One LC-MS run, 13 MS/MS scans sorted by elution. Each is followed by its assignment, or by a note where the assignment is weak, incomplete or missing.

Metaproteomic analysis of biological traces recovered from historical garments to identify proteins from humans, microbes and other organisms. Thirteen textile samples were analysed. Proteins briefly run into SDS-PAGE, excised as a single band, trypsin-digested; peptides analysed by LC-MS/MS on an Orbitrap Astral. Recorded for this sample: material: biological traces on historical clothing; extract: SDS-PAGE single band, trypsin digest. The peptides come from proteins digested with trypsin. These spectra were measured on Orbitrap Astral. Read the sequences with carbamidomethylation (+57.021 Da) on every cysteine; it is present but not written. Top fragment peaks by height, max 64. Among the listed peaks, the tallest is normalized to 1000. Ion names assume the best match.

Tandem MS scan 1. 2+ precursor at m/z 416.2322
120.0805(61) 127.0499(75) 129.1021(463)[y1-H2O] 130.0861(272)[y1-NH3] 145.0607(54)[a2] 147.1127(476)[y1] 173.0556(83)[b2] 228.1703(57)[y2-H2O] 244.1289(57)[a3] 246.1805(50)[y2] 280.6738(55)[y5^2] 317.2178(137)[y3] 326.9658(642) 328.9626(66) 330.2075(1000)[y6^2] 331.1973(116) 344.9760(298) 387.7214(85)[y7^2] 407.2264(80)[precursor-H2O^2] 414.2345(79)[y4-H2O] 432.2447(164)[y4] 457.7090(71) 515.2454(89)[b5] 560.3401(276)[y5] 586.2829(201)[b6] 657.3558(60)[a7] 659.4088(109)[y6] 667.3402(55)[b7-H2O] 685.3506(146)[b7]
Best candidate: GDVKDAVK
Match probability: 98%
Other possibilities: none found

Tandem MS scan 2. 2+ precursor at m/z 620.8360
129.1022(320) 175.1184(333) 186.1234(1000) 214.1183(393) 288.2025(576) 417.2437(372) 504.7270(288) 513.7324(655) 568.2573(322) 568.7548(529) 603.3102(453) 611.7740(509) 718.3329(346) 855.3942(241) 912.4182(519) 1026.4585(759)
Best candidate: unidentified
Seems to contain ions of: NVNGHDADEIR (2+, m/z 620.29): 175.1184 is y1, 214.1183 is b2, 288.2025 is y2, 417.2437 is y3, 603.3102 is y5, 718.3329 is y6, 855.3942 is y7, 912.4182 is y8, 1026.4585 is y9

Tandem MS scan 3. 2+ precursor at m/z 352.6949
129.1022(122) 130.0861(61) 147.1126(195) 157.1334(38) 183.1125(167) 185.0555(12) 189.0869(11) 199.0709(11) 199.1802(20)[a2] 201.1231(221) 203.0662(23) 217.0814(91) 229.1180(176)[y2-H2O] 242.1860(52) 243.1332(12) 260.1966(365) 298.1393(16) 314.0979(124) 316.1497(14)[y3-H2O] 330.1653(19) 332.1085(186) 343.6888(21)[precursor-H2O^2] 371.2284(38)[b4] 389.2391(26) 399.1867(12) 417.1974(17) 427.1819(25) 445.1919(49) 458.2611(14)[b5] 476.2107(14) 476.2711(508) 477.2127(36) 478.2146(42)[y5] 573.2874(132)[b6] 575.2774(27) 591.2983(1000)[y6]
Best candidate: LIGSSDL
Match probability: 20%
Other possibilities: LLGSSDL, probability 20%; LIGSSDI, probability 20%; IIGSSDL, probability 20%

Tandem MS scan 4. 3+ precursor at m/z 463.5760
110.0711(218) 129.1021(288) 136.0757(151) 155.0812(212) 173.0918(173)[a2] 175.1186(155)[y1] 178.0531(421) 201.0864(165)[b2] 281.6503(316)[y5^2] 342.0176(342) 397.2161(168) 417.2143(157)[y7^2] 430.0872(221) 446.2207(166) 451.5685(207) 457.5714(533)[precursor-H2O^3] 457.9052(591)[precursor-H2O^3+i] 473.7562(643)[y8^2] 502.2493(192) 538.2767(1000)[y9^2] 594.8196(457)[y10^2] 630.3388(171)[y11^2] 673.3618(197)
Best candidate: EALELRDGDKSR
Match probability: 99%
Other possibilities: none found

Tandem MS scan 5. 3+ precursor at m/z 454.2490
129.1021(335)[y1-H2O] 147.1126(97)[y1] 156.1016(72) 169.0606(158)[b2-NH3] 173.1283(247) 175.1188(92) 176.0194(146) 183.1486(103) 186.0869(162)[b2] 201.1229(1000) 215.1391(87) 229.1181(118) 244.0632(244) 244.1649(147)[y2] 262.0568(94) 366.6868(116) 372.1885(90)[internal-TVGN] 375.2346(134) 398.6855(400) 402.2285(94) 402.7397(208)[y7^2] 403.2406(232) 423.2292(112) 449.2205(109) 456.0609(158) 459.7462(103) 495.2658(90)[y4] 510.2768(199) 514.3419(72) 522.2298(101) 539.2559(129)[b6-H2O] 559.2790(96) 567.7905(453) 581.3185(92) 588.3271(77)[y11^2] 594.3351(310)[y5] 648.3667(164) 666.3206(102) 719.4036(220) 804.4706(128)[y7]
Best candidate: GQTVGNPLVNHPK
Match probability: 90%
Other possibilities: none found

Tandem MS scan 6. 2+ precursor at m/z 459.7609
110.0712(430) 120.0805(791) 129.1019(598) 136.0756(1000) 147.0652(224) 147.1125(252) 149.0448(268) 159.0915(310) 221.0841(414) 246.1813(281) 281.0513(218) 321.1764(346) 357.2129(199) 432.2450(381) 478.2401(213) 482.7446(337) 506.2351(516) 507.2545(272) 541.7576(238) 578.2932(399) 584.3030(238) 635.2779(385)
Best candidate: unidentified

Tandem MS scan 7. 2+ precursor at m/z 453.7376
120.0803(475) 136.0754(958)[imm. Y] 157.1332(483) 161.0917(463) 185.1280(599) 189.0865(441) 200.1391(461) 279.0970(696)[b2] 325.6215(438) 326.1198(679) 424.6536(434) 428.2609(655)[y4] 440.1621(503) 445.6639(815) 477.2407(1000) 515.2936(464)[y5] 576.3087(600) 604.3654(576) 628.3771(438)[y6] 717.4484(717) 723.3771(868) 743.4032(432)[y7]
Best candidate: YDLSPVGR
Match probability: 90%
Other possibilities: none found

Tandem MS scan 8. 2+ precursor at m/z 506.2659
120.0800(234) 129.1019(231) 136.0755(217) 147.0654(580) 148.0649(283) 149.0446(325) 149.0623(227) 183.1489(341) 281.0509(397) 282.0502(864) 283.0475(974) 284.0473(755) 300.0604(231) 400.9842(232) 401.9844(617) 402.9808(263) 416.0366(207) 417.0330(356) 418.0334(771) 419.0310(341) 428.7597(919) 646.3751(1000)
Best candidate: unknown

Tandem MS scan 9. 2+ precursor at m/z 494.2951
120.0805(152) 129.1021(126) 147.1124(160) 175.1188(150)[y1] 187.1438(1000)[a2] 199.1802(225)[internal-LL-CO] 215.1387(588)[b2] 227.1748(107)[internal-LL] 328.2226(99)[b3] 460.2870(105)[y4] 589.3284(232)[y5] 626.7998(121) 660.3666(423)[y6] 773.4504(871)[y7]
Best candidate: TLLAETLAR
Match probability: 90%
Other possibilities: none found

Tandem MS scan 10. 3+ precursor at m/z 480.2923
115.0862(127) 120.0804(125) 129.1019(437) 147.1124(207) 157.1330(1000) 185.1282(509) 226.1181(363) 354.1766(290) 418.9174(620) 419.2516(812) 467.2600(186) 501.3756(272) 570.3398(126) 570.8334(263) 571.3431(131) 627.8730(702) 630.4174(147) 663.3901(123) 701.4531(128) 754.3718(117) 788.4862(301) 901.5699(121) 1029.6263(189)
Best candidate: unassigned

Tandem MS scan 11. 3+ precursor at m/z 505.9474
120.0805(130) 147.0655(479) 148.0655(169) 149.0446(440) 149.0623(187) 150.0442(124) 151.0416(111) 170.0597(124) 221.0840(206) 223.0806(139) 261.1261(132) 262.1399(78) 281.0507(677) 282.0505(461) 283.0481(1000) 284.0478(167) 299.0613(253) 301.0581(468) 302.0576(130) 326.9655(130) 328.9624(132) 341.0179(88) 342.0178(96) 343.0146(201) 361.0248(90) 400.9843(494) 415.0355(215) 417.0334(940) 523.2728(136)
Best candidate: none found

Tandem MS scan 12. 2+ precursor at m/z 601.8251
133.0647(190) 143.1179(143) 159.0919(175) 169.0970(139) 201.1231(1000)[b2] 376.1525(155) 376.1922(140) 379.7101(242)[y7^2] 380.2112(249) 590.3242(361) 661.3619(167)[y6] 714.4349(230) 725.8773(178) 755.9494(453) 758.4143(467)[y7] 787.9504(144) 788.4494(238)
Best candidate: SIPFPTQIDGK
Match probability: 55%
Other possibilities: none found

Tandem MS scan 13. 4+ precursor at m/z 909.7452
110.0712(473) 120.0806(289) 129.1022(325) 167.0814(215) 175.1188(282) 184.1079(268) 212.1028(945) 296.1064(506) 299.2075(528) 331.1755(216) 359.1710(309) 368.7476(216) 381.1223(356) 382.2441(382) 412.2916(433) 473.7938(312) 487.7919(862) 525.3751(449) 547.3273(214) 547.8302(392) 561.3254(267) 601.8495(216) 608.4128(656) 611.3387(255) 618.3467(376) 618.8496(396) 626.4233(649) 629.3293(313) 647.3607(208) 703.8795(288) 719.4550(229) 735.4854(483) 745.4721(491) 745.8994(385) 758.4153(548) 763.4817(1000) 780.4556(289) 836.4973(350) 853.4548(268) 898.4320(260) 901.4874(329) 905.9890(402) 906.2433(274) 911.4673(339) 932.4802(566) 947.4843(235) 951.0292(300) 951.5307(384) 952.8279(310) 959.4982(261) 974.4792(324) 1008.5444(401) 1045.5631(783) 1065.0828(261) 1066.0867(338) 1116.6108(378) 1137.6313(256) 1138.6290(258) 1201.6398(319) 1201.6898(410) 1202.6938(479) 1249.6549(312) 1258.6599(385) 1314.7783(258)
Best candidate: no reliable match